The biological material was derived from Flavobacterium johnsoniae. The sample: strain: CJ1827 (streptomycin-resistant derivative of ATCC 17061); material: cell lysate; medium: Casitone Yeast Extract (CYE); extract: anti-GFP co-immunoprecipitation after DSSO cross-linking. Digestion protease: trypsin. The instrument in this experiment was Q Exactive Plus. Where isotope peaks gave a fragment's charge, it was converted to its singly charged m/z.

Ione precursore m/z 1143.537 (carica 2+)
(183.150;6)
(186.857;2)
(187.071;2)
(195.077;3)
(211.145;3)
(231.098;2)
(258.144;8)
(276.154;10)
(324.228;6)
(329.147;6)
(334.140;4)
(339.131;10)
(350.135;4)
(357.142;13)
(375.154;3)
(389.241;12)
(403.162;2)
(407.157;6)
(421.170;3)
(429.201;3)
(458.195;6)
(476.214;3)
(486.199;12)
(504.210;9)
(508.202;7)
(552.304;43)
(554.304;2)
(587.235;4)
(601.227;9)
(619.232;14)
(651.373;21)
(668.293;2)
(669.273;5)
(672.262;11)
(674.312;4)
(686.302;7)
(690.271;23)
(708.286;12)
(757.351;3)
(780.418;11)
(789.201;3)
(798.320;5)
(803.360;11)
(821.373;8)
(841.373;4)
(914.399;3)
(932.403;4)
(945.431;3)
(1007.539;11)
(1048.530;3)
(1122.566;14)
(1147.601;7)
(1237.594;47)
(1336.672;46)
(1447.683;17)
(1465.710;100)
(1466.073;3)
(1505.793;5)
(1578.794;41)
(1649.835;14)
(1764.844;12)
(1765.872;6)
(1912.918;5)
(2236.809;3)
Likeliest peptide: ETGSFDAIEVDDNLEVYLEK, very high
PTMs: none; Chemical formula: C100H152N22O39; Calculated mass: 2285.0587 Da; Matched intensity: 76%; Bond coverage: 15 of 19; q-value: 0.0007; Measured neutral mass: 2285.059 Da
Peaks accounted for: 276.154: y(2) +EK | 389.241: y(3) +L | 552.304: y(4) +Y | 651.373: y(5) +V | 780.418: y(6) +E | 1007.539: y(8) +NL | 1122.566: y(9) +D | 1237.594: y(10) +D | 1336.672: y(11) +V | 1465.710: y(12) +E | 1578.794: y(13) +I | 1649.835: y(14) +A | 1764.844: y(15) +D | 231.098: b(2) +ET | 375.154: b(4) +GS | 708.286: b(7) +FDA | 821.373: b(8) +I | 258.144: y(2)-H2O | 1447.683: y(12)-H2O | 357.142: b(4)-H2O | 504.210: b(5)-H2O | 619.232: b(6)-H2O | 690.271: b(7)-H2O | 803.360: b(8)-H2O | 932.403: b(9)-H2O | 187.071: int(DA) | 334.140: int(FDA) | 350.135: int(SFD) | 407.157: int(GSFD) | 421.170: int(SFDA) | 429.201: int(DAIE)